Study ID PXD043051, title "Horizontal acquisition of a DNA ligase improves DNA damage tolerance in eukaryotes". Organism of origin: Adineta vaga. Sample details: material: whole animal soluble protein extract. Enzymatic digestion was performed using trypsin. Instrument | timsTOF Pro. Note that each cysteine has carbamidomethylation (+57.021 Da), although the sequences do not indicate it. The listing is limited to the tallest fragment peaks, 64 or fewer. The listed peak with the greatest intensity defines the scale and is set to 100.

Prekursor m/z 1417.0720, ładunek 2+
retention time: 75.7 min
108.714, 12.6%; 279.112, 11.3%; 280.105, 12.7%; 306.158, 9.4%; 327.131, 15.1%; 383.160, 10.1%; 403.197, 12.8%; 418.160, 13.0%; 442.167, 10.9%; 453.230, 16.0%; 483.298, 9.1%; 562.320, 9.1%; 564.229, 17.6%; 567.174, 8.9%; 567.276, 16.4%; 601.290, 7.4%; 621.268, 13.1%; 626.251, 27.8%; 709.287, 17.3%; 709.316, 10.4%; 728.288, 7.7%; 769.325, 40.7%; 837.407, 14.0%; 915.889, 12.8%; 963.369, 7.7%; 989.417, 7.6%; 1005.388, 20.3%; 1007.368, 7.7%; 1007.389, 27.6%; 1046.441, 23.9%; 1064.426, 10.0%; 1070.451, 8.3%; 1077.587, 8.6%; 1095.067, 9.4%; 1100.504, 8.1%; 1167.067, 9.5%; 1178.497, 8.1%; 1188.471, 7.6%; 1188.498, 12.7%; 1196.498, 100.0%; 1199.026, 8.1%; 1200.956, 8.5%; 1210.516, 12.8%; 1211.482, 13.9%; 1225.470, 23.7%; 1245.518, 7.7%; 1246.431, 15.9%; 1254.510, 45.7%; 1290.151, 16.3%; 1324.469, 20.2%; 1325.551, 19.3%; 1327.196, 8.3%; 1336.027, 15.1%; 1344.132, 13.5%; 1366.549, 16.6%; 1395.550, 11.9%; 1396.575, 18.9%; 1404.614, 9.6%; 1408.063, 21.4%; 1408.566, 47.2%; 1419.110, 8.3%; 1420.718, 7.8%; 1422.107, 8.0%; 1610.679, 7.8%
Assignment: YYDPSTYDGYNVADYGGYSDNFMR (0.99)
Elemental formula: C127H165N29O44S
Calculated monoisotopic mass: 2832.1286 Da
Precursor error: +0.3 ppm
Intensity explained: 44%
Cleavages seen: 12 of 23
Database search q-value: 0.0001
Precursor neutral mass: 2832.129 Da
Order taken from the database: P4-S5, T6-D8, G9-Y10, N11-V12, A13-Y15, G17-Y18, S19-D20, M23-R24
Assigned peaks:
306.158,y2
327.131,b2
442.167,b3
453.230,y3
564.229,internal PSTYD
567.276,y4
626.251,b5
709.287,b6-H2O
769.325,y6
989.417,y8
1005.388,b8
1046.441,y9
1196.498,y21 2+
1225.470,b10
1245.518,y22-NH3 2+
1395.550,y12
1408.063,precursor-H2O 2+
1408.566,precursor-NH3 2+